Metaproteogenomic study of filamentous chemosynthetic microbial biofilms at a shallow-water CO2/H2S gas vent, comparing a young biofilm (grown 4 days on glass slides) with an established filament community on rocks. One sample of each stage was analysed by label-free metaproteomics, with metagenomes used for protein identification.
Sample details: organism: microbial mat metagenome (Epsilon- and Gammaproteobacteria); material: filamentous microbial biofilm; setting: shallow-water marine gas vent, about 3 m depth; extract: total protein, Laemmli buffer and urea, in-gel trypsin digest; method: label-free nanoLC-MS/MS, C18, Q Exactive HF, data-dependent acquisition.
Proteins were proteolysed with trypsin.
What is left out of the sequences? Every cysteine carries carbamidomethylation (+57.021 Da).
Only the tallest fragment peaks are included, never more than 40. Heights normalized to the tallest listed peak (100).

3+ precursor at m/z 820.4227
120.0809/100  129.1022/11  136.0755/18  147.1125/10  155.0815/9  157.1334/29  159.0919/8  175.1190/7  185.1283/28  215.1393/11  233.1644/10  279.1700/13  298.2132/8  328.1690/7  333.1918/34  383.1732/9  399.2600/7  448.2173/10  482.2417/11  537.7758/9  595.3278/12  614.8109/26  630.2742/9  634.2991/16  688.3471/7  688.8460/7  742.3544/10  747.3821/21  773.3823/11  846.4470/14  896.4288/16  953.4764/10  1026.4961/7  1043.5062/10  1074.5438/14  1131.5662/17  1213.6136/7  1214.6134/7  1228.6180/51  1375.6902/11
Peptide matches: no reliable match
Neutral mass: 2458.246 Da